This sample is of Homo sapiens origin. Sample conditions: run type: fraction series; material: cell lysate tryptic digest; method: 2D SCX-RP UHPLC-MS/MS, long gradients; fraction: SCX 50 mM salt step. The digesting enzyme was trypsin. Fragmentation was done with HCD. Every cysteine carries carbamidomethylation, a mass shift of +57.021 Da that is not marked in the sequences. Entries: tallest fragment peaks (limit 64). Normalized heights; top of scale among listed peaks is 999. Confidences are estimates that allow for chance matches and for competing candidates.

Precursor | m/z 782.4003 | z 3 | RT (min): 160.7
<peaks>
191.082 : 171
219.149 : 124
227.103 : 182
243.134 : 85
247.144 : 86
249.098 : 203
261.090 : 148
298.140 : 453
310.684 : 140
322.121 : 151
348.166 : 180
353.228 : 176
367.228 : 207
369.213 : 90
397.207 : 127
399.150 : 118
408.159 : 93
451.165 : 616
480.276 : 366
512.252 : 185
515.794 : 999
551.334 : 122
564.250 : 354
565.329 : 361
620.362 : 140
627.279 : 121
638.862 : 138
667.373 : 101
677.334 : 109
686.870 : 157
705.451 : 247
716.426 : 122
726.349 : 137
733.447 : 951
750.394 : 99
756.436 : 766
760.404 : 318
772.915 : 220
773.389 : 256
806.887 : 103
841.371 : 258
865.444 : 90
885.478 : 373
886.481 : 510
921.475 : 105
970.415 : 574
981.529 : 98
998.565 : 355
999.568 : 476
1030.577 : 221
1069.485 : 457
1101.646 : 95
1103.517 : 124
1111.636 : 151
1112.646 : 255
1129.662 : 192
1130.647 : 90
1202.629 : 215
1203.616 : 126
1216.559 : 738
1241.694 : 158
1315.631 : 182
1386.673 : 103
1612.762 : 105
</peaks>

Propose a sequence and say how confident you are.
(carb)-RLHLGIPEAVFVEDVDSFMK [99%]

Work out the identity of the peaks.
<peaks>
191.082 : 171 unassigned
219.149 : 124 internal VF-CO
227.103 : 182 internal PE
243.134 : 85 unassigned
247.144 : 86 internal VF
249.098 : 203 unassigned
261.090 : 148 unassigned
298.140 : 453 internal PEA
310.684 : 140 b5^2
322.121 : 151 unassigned
348.166 : 180 unassigned
353.228 : 176 unassigned
367.228 : 207 b6^2
369.213 : 90 unassigned
397.207 : 127 internal GIPE
399.150 : 118 unassigned
408.159 : 93 unassigned
451.165 : 616 unassigned
480.276 : 366 b8^2
512.252 : 185 y4
515.794 : 999 b9^2
551.334 : 122 unassigned
564.250 : 354 unassigned
565.329 : 361 b10^2
620.362 : 140 b5
627.279 : 121 y5
638.862 : 138 b11^2
667.373 : 101 unassigned
677.334 : 109 unassigned
686.870 : 157 unassigned
705.451 : 247 a6
716.426 : 122 b6-NH3
726.349 : 137 y6
733.447 : 951 b6
750.394 : 99 unassigned
756.436 : 766 unassigned
760.404 : 318 unassigned
772.915 : 220 unassigned
773.389 : 256 unassigned
806.887 : 103 y14^2
841.371 : 258 y7
865.444 : 90 unassigned
885.478 : 373 unassigned
886.481 : 510 unassigned
921.475 : 105 unassigned
970.415 : 574 y8
981.529 : 98 unassigned
998.565 : 355 unassigned
999.568 : 476 unassigned
1030.577 : 221 b9
1069.485 : 457 y9
1101.646 : 95 a10
1103.517 : 124 unassigned
1111.636 : 151 b10-H2O
1112.646 : 255 unassigned
1129.662 : 192 b10
1130.647 : 90 unassigned
1202.629 : 215 unassigned
1203.616 : 126 unassigned
1216.559 : 738 y10
1241.694 : 158 unassigned
1315.631 : 182 y11
1386.673 : 103 y12
1612.762 : 105 y14
</peaks>